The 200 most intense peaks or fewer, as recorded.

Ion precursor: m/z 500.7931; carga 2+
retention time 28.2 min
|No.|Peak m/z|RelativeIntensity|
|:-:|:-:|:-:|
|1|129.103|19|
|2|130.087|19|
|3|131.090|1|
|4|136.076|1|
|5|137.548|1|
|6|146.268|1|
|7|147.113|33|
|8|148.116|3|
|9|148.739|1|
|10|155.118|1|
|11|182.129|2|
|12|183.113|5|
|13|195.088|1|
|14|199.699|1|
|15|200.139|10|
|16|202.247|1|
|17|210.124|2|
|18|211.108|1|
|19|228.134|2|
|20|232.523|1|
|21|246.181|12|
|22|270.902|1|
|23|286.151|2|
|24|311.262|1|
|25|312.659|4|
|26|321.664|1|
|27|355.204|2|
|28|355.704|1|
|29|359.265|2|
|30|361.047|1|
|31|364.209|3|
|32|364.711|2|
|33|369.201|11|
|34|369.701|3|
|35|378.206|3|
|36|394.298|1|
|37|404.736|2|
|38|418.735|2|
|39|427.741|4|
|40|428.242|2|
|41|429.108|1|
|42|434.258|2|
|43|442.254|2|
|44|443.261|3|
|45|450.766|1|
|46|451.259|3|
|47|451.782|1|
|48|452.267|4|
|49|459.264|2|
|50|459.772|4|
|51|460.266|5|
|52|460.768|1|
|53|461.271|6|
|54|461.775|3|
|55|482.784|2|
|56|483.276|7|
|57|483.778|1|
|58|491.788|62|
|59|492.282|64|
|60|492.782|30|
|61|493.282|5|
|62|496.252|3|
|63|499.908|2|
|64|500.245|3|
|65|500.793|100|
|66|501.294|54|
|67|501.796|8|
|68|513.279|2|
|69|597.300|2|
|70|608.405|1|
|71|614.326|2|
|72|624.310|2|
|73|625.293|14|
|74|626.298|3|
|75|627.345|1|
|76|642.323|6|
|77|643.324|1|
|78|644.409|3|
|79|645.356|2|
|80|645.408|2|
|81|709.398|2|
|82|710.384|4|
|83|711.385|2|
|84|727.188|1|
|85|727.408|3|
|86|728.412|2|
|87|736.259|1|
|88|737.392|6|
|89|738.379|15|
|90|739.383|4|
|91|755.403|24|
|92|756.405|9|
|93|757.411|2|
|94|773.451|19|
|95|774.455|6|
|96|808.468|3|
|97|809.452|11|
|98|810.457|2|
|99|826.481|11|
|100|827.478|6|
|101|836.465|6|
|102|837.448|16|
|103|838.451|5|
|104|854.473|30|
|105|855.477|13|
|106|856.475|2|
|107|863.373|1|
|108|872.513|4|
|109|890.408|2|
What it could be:
  QVERELVK, 99%
Mods: none; Chemical formula: C43H77N13O14; Precursor error: +0.4 ppm
Fragment matches: 500.793: parent^2; 492.282: parent-17^2; 491.788: parent-18^2; 501.294: parent^2+i; 147.113: y1; 854.473: b7; 492.782: parent-17^2+i; 755.403: b6; 773.451: y6; 129.103: y1-18; 130.087: y1-17; 837.448: b7-17; 738.379: b6-17; 625.293: b5-17; 855.477: b7+i; 246.181: y2; 826.481: a7; 369.201: b6-18^2; 200.139: a2; 756.405: b6+i; 501.796: parent^2+2i; 642.323: b5; 836.465: b7-18; 827.478: a7+i; 774.455: y6+i; 737.392: b6-18; 493.282: parent-17^2+2i; 838.451: b7-17+i; 739.383: b6-17+i; 872.513: y7; 312.659: b5-18^2; 427.741: b7^2; 369.701: b6-18^2+i; 644.409: y5; 626.298: b5-17+i; 727.408: a6; 148.116: y1+i; 496.252: b4-17; 378.206: b6^2; 645.408: y5+i; 418.735: b7-18^2; 624.310: b5-18; 428.242: b7^2+i; 856.475: b7+2i; 359.265: y3; 614.326: a5; 210.124: b2-18; 757.411: b6+2i; 228.134: b2; 513.279: b4; 728.412: a6+i; 286.151: int. ER; 643.324: b5+i; 321.664: b5^2; 211.108: b2-17; 131.090: y1-17+i

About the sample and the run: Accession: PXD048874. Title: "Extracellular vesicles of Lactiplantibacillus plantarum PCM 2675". The sample: organism: Lactiplantibacillus plantarum; strain: PCM 2675; material: extracellular vesicles; medium: MRS agar. The peptides come from proteins digested with trypsin. Instrument for these spectra: Q Exactive HF.